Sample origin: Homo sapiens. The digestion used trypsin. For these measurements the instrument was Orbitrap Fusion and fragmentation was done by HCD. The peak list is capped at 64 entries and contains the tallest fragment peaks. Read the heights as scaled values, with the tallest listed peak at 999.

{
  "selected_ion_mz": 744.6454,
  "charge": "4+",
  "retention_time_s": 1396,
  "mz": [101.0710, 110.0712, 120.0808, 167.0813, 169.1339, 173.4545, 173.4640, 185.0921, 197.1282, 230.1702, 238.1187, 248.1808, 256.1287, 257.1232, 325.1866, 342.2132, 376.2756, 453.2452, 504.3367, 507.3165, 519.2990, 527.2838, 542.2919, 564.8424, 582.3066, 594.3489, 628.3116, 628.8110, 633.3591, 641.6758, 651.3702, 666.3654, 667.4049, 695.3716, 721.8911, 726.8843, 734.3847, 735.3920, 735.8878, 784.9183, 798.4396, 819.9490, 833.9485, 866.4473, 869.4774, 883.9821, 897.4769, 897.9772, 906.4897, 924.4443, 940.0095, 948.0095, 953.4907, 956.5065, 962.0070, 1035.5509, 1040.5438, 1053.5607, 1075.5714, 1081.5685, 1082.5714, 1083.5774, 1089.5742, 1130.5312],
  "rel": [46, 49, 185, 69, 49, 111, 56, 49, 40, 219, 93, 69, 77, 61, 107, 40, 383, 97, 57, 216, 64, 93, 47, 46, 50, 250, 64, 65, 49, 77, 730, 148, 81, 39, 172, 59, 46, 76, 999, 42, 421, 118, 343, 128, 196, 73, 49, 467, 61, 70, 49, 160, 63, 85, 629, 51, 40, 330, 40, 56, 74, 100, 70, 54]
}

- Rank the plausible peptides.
  (tmt)-TTSFAESC(cam)K(tmt)PVQQPSAFGSMK(tmt)
Probability: 99%

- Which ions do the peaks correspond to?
  imm(Q) at 101.0710, imm(F) at 120.0808, internal PS-H2O at 167.0813, internal PV-CO at 169.1339, internal PS at 185.0921, internal PV at 197.1282, whole tag at 230.1702, internal PSA-H2O at 238.1187, internal PSA at 256.1287, internal QQ at 257.1232, internal PVQ at 325.1866, y1 at 376.2756, internal PVQQ at 453.2452, y2 at 507.3165, b3 at 519.2990, y8^2 at 527.2838, y9-H2O^2 at 582.3066, y3 at 594.3489, y4-H2O at 633.3591, y4 at 651.3702, b4 at 666.3654, b9-H2O^2 at 726.8843, b9^2 at 735.8878, y5 at 798.4396, b11^2 at 833.9485, b6 at 866.4473, y6 at 869.4774, b12^2 at 897.9772, y7 at 956.5065, b13^2 at 962.0070, y8-H2O at 1035.5509, y8 at 1053.5607, b16^2 at 1089.5742

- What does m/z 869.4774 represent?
  m/z 869.4774 represents y6, namely the last 6 residues (AFGSMK), charge 1+.